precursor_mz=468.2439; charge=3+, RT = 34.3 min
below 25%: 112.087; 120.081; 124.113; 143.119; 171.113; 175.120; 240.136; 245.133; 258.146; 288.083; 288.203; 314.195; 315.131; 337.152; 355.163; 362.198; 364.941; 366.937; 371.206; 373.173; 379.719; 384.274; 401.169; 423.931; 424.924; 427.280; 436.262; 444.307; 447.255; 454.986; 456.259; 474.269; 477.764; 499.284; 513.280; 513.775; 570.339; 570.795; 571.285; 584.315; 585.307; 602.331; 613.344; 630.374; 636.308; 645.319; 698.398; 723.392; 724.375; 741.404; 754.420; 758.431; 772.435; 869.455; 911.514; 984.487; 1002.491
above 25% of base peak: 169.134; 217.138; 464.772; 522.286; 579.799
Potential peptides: {"IMDN(+0.98)GIQGELRR": "near certain"}
PTMs: deamidation on N4
Theoretical neutral mass: 1401.7034 Da
Precursor mass error: +4.6 ppm
Explained intensity: 72%
Backbone bonds with an ion: 9 of 11
From protein: Palmitoyltransferase ZDHHC5 (ZDHHC5, Q9C0B5)
Organism: Homo sapiens
Stretches of unproven order: G8-E9, L10-R11
Annotated peaks: 175.12 -> y1, 444.31 -> y3, 630.37 -> y5, 758.43 -> y6, 379.72 -> y6^2+, 436.26 -> y7^2+, 464.77 -> y8^2+, 522.29 -> y9^2+, 579.80 -> y10^2+, 645.32 -> y11^2+, 245.13 -> b2, 314.20 -> y2-NH3, 427.28 -> y3-NH3, 613.34 -> y5-NH3, 741.40 -> y6-NH3, 371.21 -> y6-NH3^2+, 911.51 -> y8-NH3, 456.26 -> y8-NH3^2+, 513.28 -> y9-H2O^2+, 513.78 -> y9-NH3^2+, 570.80 -> y10-H2O^2+, 571.29 -> y10-NH3^2+, 636.31 -> y11-H2O^2+, 217.14 -> a2, 143.12 -> internal GI-CO, 171.11 -> internal GI, 288.08 -> internal DN(+0.98)G, 315.13 -> internal QGE, 401.17 -> internal DN(+0.98)GI, 112.09 -> imm(R-NH3)

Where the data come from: Taxonomy: Homo sapiens. The protease used was trypsin. The technique used to fragment the peptides was HCD.